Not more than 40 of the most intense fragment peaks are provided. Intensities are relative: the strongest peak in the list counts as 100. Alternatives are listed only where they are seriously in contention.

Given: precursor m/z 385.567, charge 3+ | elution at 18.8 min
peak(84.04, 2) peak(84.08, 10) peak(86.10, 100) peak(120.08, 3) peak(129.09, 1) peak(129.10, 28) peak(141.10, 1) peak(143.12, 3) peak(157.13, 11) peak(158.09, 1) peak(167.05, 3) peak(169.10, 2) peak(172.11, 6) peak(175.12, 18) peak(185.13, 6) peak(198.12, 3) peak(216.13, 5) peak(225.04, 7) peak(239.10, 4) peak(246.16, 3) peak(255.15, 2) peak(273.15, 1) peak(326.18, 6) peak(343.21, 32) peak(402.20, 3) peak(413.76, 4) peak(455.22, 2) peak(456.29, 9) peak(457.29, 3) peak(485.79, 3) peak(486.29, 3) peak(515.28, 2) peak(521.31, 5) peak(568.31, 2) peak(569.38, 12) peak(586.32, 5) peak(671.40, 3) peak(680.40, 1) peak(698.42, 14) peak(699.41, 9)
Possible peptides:
#1 IAGSKEIIPAR 99%
Elemental formula: C51H91N15O15 | Explained intensity: 80% | Backbone bonds with an ion: 9 of 10 | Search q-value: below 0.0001 | Species: Caulobacter vibrioides | Residues the ladder does not order: G3-S4
Explained peaks:
* 84.04 = imm(E-H2O)
* 84.08 = imm(K-NH3)
* 86.10 = imm(L/I)
* 141.10 = int PA-CO
* 157.13 = a2
* 158.09 = y1-NH3
* 169.10 = int PA
* 172.11 = y3^2
* 175.12 = y1
* 185.13 = b2
* 198.12 = int SK-H2O
* 216.13 = int SK
* 246.16 = y2
* 255.15 = int GSK-H2O
* 273.15 = int GSK
* 326.18 = y3-NH3
* 343.21 = y3
* 402.20 = int GSKE
* 413.76 = y7^2
* 456.29 = y4
* 485.79 = y9^2
* 486.29 = y9^2 iso1
* 521.31 = y10^2
* 568.31 = b6-H2O
* 569.38 = y5
* 586.32 = b6
* 680.40 = y6-H2O
* 698.42 = y6

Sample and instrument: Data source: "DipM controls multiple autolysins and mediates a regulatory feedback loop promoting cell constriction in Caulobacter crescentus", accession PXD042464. The material is from Caulobacter vibrioides. The sample: strain: NA1000 derivative; material: cells; extract: anti-FLAG co-immunoprecipitation after formaldehyde crosslinking. The proteins underwent trypsin digestion. Recorded with HCD fragmentation (instrument: Q Exactive Plus).